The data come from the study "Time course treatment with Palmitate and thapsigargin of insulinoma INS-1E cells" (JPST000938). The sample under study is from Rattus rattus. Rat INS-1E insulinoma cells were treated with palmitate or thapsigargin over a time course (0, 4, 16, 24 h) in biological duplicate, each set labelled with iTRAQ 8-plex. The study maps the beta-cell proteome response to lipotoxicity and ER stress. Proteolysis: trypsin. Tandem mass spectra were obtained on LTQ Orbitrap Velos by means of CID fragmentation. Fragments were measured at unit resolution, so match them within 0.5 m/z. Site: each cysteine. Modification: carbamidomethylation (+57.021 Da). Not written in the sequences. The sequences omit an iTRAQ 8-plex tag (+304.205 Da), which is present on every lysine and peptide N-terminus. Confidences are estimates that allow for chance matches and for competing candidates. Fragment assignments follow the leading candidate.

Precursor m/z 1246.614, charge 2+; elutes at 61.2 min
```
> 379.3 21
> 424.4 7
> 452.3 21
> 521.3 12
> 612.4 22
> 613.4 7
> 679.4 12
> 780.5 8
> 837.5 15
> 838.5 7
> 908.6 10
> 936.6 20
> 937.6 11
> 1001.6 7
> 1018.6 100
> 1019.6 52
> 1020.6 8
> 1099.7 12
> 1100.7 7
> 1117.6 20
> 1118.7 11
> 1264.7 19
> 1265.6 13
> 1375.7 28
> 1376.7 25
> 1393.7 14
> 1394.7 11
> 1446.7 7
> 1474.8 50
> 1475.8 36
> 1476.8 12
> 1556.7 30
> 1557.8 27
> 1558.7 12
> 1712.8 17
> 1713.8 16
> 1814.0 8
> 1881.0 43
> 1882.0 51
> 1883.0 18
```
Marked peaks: y9 1018.6 | y9 isotope 1019.6 | y17 isotope 1882.0 | b10 1474.8 | y17 1881.0 | b10 isotope 1475.8 | y13 1556.7 | b9 1375.7 | y13 isotope 1557.8 | b2 612.4 | y3 379.3 | b1 452.3 | b6 936.6 | y10 1117.6 | y11 1264.7 | y15 1712.8 | y15 isotope 1713.8 | b5 837.5 | y12 1393.7 | y11 isotope 1265.6 | y6 679.4 | b7 1099.7 | y12 isotope 1394.7 | y10 isotope 1118.7 | b6 isotope 937.6 | a6 908.6 | b4 780.5 | b13 1814.0 | y9-NH3 1001.6 | b2 isotope 613.4 | a1 424.4 | b5 isotope 838.5 | b7 isotope 1100.7 | a10 1446.7
Best match: FCPAGVYEFVPLEQGDGFR 0.99
Mods: only the fixed ones
Explained intensity: 90%
Source protein: Electron transfer flavoprotein-ubiquinone oxidoreductase, mitochondrial (Etfdh, Q6UPE1)
Order taken from the database: P3-A4, P11-E13, Q14-D16, G17-R19